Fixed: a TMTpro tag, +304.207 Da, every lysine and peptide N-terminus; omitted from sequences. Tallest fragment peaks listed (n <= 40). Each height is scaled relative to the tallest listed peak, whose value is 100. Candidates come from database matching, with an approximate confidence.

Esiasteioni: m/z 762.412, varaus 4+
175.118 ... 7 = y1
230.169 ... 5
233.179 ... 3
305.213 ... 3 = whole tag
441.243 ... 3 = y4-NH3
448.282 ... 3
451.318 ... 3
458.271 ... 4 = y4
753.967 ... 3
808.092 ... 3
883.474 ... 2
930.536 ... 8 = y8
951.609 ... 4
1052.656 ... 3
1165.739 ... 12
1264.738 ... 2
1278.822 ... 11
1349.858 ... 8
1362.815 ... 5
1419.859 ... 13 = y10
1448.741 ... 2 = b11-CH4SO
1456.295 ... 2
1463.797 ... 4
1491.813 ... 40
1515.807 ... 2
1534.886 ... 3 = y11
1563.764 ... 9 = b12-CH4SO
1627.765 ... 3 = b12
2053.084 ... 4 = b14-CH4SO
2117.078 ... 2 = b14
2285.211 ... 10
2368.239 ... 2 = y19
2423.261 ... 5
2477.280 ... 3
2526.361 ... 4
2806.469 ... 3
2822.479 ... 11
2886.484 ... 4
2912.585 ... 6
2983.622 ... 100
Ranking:
1. M[+15.9949]NLGVGAYRDDN[+0.9840]GKPYVLPSVR, probability 90%
Modifications: oxidation on M1 and deamidation on N12
Share of listed intensity explained: 19%
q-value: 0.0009
Source protein: Aspartate aminotransferase, mitochondrial (Got2, P05202)
Measured neutral mass: 3045.619 Da
Stretches of unproven order: M1-L3, G4-D11, G13-K14, P15-L18, P19-V21

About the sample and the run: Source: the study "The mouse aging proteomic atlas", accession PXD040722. Sampled organism(s): Mus musculus. Sample details: strain: C57BL/6J; genotype: wild type; mixed in run: ages 6, 15, 24 and 30 months. The enzyme used for digestion was trypsin. The data come from Orbitrap Fusion Lumos.